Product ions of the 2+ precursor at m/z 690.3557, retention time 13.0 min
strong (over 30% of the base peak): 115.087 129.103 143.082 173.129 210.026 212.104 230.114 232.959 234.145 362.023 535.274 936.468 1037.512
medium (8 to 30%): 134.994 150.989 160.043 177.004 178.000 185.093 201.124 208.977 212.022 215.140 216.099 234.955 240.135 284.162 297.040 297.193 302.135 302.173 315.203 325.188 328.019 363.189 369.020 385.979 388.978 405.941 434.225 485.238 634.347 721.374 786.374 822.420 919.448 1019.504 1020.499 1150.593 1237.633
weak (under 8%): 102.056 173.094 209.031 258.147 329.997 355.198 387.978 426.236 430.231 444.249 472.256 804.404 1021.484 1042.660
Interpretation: AASLTNTSVTAEKS
Assignment confidence: very high, 99%
Close rivals: none
Mods: none
Chemical formula: C56H98N16O24
Monoisotopic mass: 1378.6940 Da
Matched intensity: 58%
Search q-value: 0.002
Measured neutral mass: 1378.697 Da
Order not shown by the fragments: K13-S14
Annotation:
234.145 → y2+
363.189 → y3+
434.225 → y4+
535.274 → y5+
634.347 → y6+
721.374 → y7+
822.420 → y8+
936.468 → y9+
1037.512 → y10+
1150.593 → y11+
1237.633 → y12+
143.082 → b2+
230.114 → b3+
444.249 → b5+
804.404 → y8-H2O+
919.448 → y9-NH3+
1019.504 → y10-H2O+
1020.499 → y10-NH3+
212.104 → b3-H2O+
325.188 → b4-H2O+
426.236 → b5-H2O+
115.087 → a2+
173.094 → int(TA)
173.129 → int(SL-CO)
201.124 → int(SL)
215.140 → int(LT)
216.099 → int(TN)
240.135 → int(EK-H2O)
258.147 → int(EK)
284.162 → int(SLT-H2O)
302.135 → int(TAE)
302.173 → int(SLT)
430.231 → int(LTNT)
102.056 → immonium E

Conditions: Proteolytic enzyme: trypsin. The instrument was Q Exactive HF, and the fragmentation method was HCD.